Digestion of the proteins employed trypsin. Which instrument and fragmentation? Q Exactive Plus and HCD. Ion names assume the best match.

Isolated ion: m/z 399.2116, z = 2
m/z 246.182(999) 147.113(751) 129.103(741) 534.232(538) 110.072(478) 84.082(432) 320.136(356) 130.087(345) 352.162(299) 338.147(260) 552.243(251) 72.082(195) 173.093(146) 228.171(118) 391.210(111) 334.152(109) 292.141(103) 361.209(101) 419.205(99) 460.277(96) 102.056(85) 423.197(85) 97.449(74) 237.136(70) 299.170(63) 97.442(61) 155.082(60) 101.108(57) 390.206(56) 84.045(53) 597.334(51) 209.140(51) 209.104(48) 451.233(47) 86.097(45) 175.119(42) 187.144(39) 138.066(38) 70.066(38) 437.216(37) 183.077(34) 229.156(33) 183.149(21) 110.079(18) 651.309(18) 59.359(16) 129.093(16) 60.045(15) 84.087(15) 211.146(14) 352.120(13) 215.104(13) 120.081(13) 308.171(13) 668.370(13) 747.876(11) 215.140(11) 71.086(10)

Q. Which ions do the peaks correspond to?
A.
* 147.113 = y1 +K
* 246.182 = y2 +V
* 361.209 = y3 +D
* 460.277 = y4 +V
* 597.334 = y5 +H
* 299.170 = y5^2
* 668.370 = y6 +A
* 338.147 = b3 +EAH
* 437.216 = b4 +V
* 552.243 = b5 +D
* 651.309 = b6 +V
* 129.103 = y1-H2O
* 130.087 = y1-NH3
* 228.171 = y2-H2O
* 229.156 = y2-NH3
* 183.077 = b2-H2O
* 320.136 = b3-H2O
* 419.205 = b4-H2O
* 534.232 = b5-H2O
* 102.056 = a1
* 173.093 = a2
* 390.206 = prec-H2O^2
* 209.104 = internal-AH
* 209.140 = internal-HV-CO
* 215.104 = internal-VD
* 237.136 = internal-HV
* 308.171 = internal-AHV
* 352.162 = internal-HVD
* 423.197 = internal-AHVD
* 451.233 = internal-HVDV
* 72.082 = imm V
* 84.045 = imm E-H2O
* 84.082 = imm K-NH3
* 101.108 = imm K
* 110.072 = imm H

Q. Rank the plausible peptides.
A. EAHVDVK
Confidence: firm